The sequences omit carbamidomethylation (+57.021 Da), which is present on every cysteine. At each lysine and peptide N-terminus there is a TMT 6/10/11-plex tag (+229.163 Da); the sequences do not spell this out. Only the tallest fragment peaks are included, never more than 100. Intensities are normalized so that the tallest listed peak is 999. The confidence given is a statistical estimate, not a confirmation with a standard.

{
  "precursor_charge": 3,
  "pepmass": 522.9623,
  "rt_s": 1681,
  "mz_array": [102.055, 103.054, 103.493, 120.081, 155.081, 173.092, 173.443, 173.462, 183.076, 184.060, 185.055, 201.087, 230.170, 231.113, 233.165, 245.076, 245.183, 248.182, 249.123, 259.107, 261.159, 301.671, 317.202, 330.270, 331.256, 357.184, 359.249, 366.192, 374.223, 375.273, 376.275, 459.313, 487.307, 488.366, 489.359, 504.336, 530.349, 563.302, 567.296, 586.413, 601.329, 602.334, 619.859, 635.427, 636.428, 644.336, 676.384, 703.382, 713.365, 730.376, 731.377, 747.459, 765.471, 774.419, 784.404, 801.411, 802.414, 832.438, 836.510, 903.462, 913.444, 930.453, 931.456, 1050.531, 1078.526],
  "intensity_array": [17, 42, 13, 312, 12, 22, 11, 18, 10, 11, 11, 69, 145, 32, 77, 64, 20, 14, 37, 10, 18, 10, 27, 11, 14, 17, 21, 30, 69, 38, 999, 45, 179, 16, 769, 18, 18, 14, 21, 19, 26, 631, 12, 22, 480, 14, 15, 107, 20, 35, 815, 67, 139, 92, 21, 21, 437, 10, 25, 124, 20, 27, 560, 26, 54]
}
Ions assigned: y1 = 376.275 | y2 = 489.359 | y2^2 = 245.183 | y3 = 636.428 | y4 = 765.471 | y5 = 836.510 | b1 = 317.202 | b2 = 374.223 | b3 = 487.307 | b4 = 602.334 | b5 = 731.377 | b6 = 802.414 | b7 = 931.456 | b8 = 1078.526 | y1-NH3 = 359.249 | y4-H2O = 747.459 | b5-H2O = 713.365 | b6-H2O = 784.404 | b7-H2O = 913.444 | a3 = 459.313 | a5 = 703.382 | a6 = 774.419 | a7 = 903.462 | a8 = 1050.531 | int(EA-CO) = 173.092 | int(EA-H2O) = 183.076 | int(EA) = 201.087 | int(FL-CO) = 233.165 | int(DE) = 245.076 | int(FL) = 261.159 | imm E = 102.055 | imm F = 120.081 | cleaved tag = 230.170
Suggested sequence: SGLDEAEFLK
How sure: very strong, 99%
Modifications: only the fixed ones
Elemental formula: C65[13C]8H117N13[15N]2O22
Calculated mass: 1565.8707 Da
Precursor mass error: -3.6 ppm
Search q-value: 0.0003
Observed mass: 1565.865 Da
Residues the ladder does not order: none

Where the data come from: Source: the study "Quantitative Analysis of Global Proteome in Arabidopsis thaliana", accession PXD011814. The sample was taken from Arabidopsis thaliana. Sample details: material: seedling. For digestion, trypsin was used. How were the spectra acquired? On Q Exactive, using HCD.